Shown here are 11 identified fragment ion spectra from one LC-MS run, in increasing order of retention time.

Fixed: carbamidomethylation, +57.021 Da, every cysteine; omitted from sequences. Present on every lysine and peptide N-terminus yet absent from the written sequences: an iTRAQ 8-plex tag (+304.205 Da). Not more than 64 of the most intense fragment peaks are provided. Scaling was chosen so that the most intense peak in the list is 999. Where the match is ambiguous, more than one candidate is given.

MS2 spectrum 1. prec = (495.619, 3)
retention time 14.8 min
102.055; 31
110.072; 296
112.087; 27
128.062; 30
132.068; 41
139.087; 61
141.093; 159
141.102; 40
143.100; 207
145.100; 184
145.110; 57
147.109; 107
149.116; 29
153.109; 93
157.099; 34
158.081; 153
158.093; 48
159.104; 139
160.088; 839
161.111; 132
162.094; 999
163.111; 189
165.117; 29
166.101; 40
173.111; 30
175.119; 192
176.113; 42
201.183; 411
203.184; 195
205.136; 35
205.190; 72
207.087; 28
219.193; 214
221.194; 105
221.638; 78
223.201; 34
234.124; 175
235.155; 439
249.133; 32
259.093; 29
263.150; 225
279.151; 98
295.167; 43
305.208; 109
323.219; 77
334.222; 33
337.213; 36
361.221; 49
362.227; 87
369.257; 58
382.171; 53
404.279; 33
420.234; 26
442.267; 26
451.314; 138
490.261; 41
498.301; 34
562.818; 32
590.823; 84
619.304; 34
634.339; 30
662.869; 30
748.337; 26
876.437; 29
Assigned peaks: 175.12 is y1 | 361.22 is y3 | 490.26 is y4 | 619.30 is y5 | 748.34 is y6 | 369.26 is b1++ | 498.30 is b3++ | 562.82 is b4++ | 158.09 is y1-NH3 | 102.06 is immonium E | 112.09 is immonium R-NH3
Call: KEEESVR [probable, 90%]
Modifications: only the fixed ones
Molecular formula: C49[13C]14H109N17[15N]2O21
Backbone bonds with an ion: 5 of 6
Residues whose order the peaks leave open: S5-V6

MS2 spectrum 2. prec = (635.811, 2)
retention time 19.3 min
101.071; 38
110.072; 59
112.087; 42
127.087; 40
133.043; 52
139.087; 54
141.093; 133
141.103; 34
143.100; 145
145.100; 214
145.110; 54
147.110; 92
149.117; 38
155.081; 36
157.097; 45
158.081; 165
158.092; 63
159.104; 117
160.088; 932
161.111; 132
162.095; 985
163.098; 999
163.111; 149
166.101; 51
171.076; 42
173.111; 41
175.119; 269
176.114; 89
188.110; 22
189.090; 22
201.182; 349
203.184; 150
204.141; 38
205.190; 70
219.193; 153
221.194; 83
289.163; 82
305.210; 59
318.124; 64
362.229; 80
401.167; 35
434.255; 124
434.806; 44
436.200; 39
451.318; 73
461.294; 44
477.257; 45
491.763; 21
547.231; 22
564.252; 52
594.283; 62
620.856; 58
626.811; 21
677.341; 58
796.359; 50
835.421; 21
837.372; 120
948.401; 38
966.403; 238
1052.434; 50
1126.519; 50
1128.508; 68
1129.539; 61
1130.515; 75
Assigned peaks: 175.12 is y1 | 436.20 is y3 | 564.25 is y4 | 677.34 is y5 | 837.37 is y6 | 434.26 is b1 | 594.28 is b2 | 835.42 is b4 | 158.09 is y1-NH3 | 318.12 is y2-NH3 | 547.23 is y4-NH3 | 626.81 is parent-H2O++ | 101.07 is immonium Q | 112.09 is immonium R-NH3 | 133.04 is immonium C(cam) | 305.21 is intact tag
Call: ECLQTCR [probable, 90%]
Modifications: only the fixed ones
Molecular formula: C43[13C]7H87N16[15N]O17S2
Backbone bonds with an ion: 5 of 6
Protein: Protein AMBP (AMBP, P02760)
Position in protein: 276-282
Residues whose order the peaks leave open: T5-C6

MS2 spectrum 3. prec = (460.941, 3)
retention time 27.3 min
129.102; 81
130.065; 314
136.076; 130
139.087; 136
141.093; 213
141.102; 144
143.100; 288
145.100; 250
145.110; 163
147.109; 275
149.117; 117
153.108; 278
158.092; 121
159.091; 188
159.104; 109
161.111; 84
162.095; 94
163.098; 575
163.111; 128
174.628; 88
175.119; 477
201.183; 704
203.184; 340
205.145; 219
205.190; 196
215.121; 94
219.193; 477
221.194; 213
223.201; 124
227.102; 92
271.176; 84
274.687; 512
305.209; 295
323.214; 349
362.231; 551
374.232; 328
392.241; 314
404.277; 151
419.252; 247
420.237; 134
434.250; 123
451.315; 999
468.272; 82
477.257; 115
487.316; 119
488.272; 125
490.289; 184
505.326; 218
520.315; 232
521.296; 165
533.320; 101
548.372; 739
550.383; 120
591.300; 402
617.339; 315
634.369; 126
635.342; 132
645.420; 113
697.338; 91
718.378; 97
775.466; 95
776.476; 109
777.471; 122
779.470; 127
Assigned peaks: 451.32 is y1 | 548.37 is y2 | 274.69 is y2++ | 645.42 is y3 | 323.21 is y3++ | 362.23 is b1 | 635.34 is b3 | 718.38 is b4-H2O | 520.32 is a2 | 159.09 is immonium W | 305.21 is intact tag
Call: GWSTPPK [probable, 85%]; something unlisted [outside chance, 15%]
Modifications: only the fixed ones
Molecular formula: C50[13C]14H101N15[15N]2O16
Backbone bonds with an ion: 5 of 6
Residues whose order the peaks leave open: W2-S3

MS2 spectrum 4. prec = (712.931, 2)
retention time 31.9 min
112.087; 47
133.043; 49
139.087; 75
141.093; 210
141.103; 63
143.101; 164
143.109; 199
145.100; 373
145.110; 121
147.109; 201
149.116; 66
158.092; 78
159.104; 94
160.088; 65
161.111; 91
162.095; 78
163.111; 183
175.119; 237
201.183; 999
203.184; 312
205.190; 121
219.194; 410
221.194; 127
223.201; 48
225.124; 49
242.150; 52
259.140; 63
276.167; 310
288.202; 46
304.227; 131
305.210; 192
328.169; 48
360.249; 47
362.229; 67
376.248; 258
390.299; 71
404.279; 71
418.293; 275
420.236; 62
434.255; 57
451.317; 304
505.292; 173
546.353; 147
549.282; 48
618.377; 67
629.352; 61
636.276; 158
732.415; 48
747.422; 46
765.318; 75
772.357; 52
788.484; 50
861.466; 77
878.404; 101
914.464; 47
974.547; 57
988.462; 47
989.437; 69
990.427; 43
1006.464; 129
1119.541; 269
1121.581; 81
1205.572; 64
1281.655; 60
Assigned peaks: 451.32 is y1 | 376.25 is b1 | 505.29 is b2 | 618.38 is b3 | 747.42 is b4 | 861.47 is b5 | 974.55 is b6
Call: AEIENIK [probable, 90%]
Modifications: only the fixed ones
Molecular formula: C49[13C]14H109N15[15N]2O19
Backbone bonds with an ion: 6 of 6
Residues whose order the peaks leave open: none
Another precursor seems to contribute: LQLEACETR, charge 2, m/z 712.38; its peaks: 175.12 is y1 | 276.17 is y2 | 546.35 is b2 | 636.28 is y5 | 765.32 is y6 | 788.48 is b4 | 878.40 is y7 | 1006.46 is y8

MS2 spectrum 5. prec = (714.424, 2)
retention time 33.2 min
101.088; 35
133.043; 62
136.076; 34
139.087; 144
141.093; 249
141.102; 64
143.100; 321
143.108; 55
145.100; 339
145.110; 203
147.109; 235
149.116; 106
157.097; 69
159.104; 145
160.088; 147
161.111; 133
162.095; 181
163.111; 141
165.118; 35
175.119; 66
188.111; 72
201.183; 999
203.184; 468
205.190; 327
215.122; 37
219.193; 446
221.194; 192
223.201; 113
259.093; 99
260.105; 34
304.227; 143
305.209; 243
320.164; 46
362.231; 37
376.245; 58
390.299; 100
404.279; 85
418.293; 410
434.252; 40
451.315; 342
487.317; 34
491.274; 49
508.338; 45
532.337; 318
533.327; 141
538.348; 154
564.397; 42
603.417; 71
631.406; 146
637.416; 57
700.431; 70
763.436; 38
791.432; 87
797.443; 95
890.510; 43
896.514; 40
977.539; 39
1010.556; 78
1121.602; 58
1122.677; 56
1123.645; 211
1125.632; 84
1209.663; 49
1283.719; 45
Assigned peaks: 451.32 is y1 | 538.35 is y2 | 637.42 is y3 | 797.44 is y4 | 896.51 is y5 | 1010.56 is y6 | 418.29 is b1 | 532.34 is b2 | 631.41 is b3 | 791.43 is b4 | 890.51 is b5 | 977.54 is b6 | 390.30 is a1 | 603.42 is a3 | 763.44 is a4 | 133.04 is immonium C(cam) | 305.21 is intact tag
Call: LNVCVSK [secure, 99%]
Modifications: only the fixed ones
Molecular formula: C48[13C]14H110N16[15N]2O17S
Backbone bonds with an ion: 6 of 6
Residues whose order the peaks leave open: none

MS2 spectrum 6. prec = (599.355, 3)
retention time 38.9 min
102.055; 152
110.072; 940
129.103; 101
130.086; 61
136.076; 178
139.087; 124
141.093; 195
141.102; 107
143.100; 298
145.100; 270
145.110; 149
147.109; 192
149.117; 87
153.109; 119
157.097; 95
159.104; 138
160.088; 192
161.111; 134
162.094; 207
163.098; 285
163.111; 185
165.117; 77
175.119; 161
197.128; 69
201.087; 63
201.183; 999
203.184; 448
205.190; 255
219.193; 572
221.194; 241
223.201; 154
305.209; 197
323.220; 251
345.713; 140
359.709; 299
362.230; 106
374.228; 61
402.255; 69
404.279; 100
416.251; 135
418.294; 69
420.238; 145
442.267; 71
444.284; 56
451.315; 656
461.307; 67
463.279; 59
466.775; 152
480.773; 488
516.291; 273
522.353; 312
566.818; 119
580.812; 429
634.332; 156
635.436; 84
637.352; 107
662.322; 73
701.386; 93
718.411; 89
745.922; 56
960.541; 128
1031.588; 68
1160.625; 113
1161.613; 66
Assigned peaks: 451.32 is y1 | 522.35 is y2 | 635.44 is y3 | 461.31 is b1 | 718.41 is b3 | 359.71 is b3++ | 416.25 is b4++ | 960.54 is b5 | 480.77 is b5++ | 516.29 is b6++ | 1160.63 is b7 | 580.81 is b7++ | 637.35 is b8++ | 374.23 is y4-NH3++ | 701.39 is b3-NH3 | 102.06 is immonium E | 305.21 is intact tag
Call: RQELEAELAK selected as M+1 [probable, 90%]
Modifications: only the fixed ones
Molecular formula: C64[13C]14H135N21[15N]2O24
Backbone bonds with an ion: 8 of 9
Residues whose order the peaks leave open: Q2-E3

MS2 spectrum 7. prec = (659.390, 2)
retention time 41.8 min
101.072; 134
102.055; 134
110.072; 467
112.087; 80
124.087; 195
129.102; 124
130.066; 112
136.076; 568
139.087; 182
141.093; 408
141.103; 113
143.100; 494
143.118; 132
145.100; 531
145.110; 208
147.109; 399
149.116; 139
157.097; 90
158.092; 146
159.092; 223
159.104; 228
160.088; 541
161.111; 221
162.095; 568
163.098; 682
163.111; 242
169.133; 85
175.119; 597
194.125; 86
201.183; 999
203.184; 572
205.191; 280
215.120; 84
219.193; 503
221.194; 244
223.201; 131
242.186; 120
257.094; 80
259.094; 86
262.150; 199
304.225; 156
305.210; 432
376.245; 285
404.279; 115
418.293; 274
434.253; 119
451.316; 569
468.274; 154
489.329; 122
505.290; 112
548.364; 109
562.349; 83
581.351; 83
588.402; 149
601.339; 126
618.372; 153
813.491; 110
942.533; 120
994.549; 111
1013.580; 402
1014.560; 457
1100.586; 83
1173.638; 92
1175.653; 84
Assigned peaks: 175.12 is y1 | 601.34 is y5 | 813.49 is y7 | 942.53 is y8 | 376.25 is b1 | 505.29 is b2 | 618.37 is b3 | 158.09 is y1-NH3 | 101.07 is immonium Q | 102.06 is immonium E | 112.09 is immonium R-NH3 | 305.21 is intact tag
Call: AELVGQLQR [probable, 90%]
Modifications: only the fixed ones
Molecular formula: C50[13C]7H100N17[15N]O17
Backbone bonds with an ion: 5 of 8
Protein: Phospholysine phosphohistidine inorganic pyrophosphate phosphatase (LHPP, Q9H008)
Position in protein: 62-70
Residues whose order the peaks leave open: G5-Q8

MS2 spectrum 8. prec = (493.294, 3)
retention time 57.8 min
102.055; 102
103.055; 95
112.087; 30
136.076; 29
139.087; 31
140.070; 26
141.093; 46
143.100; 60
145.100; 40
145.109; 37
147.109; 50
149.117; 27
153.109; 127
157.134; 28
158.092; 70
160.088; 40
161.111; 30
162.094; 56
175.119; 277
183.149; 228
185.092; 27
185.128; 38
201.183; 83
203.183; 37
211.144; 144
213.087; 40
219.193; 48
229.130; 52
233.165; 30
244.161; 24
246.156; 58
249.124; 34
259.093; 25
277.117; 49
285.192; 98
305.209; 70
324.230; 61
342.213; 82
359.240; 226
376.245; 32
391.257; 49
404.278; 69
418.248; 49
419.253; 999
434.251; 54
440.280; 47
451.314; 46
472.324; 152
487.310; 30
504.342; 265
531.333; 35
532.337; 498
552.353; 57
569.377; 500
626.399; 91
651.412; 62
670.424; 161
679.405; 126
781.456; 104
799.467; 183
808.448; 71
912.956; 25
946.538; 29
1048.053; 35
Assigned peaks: 175.12 is y1 | 246.16 is y2 | 359.24 is y3 | 472.32 is y4 | 569.38 is y5 | 285.19 is y5++ | 670.42 is y6 | 799.47 is y7 | 946.54 is y8 | 419.25 is b1 | 532.34 is b2 | 679.41 is b3 | 808.45 is b4 | 158.09 is y1-NH3 | 229.13 is y2-NH3 | 342.21 is y3-NH3 | 552.35 is y5-NH3 | 781.46 is y7-H2O | 391.26 is a1 | 504.34 is a2 | 651.41 is a3 | 157.13 is int(LA-CO) | 183.15 is int(PI-CO) | 185.13 is int(LA) | 211.14 is int(PI) | 249.12 is int(FE-CO) | 277.12 is int(FE) | 324.23 is int(PIL) | 102.06 is immonium E | 112.09 is immonium R-NH3
Call: NLFETPILAR [secure, 99%]
Modifications: only the fixed ones
Molecular formula: C61[13C]7H112N17[15N]O18
Backbone bonds with an ion: 9 of 9
Protein: Lactadherin (MFGE8, Q08431)
Position in protein: 356-365
Residues whose order the peaks leave open: none

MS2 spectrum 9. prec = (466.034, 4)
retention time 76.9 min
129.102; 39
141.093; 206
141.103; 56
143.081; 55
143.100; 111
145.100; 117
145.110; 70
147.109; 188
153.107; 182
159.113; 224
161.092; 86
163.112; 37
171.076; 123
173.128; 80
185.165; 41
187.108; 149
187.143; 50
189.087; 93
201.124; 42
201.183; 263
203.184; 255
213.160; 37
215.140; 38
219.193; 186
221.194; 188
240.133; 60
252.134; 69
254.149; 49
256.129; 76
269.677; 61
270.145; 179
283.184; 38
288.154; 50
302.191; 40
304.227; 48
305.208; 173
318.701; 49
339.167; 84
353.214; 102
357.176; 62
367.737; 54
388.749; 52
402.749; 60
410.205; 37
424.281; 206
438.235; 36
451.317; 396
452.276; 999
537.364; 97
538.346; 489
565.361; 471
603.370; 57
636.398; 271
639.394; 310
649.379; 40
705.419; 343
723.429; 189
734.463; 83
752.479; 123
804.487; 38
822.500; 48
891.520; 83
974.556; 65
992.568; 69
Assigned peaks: 451.32 is y1 | 538.35 is y2 | 269.68 is y2++ | 639.39 is y3 | 752.48 is y4 | 705.42 is y11++ | 353.21 is y11++++ | 452.28 is b1 | 565.36 is b2 | 636.40 is b3 | 723.43 is b4 | 822.50 is b5 | 734.46 is y4-H2O | 367.74 is y4-H2O++ | 804.49 is b5-H2O | 891.52 is b6-H2O | 992.57 is b7-H2O | 424.28 is a1 | 537.36 is a2 | 159.11 is int(SV-CO) | 161.09 is int(ST-CO) | 171.08 is int(ST-H2O) | 185.17 is int(VL-CO) | 187.11 is int(SV) | 189.09 is int(ST) | 213.16 is int(VL) | 270.15 is int(VST-H2O) | 288.15 is int(VST) | 305.21 is intact tag
Call: FLASVSTVLTSK [secure, 99%]
Modifications: only the fixed ones
Molecular formula: C71[13C]14H145N19[15N]2O24
Backbone bonds with an ion: 9 of 11
Protein: Hemoglobin subunit alpha (HBA1, P69905)
Position in protein: 129-140
Residues whose order the peaks leave open: S6-V8

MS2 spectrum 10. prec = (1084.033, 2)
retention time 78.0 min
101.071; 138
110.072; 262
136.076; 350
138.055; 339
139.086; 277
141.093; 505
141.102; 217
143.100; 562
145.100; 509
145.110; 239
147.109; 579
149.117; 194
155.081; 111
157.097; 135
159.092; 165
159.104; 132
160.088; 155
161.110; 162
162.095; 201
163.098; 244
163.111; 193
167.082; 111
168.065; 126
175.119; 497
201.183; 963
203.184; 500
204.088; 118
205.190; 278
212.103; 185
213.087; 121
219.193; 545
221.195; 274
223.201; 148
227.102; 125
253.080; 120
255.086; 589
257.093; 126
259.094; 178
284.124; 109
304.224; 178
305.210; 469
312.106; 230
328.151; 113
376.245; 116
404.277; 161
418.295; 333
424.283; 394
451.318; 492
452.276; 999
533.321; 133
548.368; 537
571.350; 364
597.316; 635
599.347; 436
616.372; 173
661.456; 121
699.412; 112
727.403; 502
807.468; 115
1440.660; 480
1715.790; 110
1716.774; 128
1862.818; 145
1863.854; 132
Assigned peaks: 175.12 is y1 | 597.32 is y4 | 1440.66 is y12 | 1715.79 is y14 | 452.28 is b1 | 599.35 is b2 | 727.40 is b3 | 424.28 is a1 | 571.35 is a2 | 699.41 is a3 | 328.15 is int(PTE) | 101.07 is immonium Q
Call: FFQPTEMAAQDFFQR [probable, 90%]
Modifications: only the fixed ones
Molecular formula: C93[13C]7H143N24[15N]O27S
Backbone bonds with an ion: 5 of 14
Protein: AP-2 complex subunit alpha-1 (AP2A1, O95782)
Position in protein: 864-878
Residues whose order the peaks leave open: P4-D11, F12-Q14

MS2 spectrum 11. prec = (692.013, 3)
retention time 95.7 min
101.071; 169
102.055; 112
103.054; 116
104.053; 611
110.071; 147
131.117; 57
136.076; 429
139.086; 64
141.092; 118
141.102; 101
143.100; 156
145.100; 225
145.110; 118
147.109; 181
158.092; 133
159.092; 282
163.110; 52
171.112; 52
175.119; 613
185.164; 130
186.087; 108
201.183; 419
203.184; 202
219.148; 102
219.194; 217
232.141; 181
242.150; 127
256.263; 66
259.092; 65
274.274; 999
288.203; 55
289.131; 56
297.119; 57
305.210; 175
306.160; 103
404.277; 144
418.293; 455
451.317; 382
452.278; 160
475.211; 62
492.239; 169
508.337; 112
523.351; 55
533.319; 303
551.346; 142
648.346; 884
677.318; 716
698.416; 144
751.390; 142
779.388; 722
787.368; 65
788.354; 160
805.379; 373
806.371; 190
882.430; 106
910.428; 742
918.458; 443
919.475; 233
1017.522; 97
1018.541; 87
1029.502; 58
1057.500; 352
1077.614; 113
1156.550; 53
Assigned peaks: 175.12 is y1 | 306.16 is y2 | 492.24 is y3 | 677.32 is y5 | 805.38 is y6 | 918.46 is y7 | 1017.52 is y8 | 418.29 is b1 | 533.32 is b2 | 648.35 is b3 | 779.39 is b4 | 910.43 is b5 | 1057.50 is b6 | 1156.55 is b7 | 158.09 is y1-NH3 | 289.13 is y2-NH3 | 475.21 is y3-NH3 | 788.35 is y6-NH3 | 751.39 is a4 | 882.43 is a5 | 1029.50 is a6 | 186.09 is int(QG) | 242.15 is int(LQ) | 101.07 is immonium Q | 104.05 is immonium M | 159.09 is immonium W | 305.21 is intact tag
Call: IDDMMFVLQGQWMR [secure, 99%]
Modifications: only the fixed ones
Molecular formula: C85[13C]7H144N23[15N]O24S3
Backbone bonds with an ion: 12 of 13
Protein: Cytochrome b-c1 complex subunit 1, mitochondrial (UQCRC1, P31930)
Position in protein: 365-378
Residues whose order the peaks leave open: G10-Q11

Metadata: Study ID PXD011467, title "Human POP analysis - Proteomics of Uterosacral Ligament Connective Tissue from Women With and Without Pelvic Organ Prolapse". Sample: Homo sapiens. Experimental condition: material: uterosacral ligament connective tissue. Proteins were cut into peptides with trypsin. Instrument for these spectra: Q Exactive.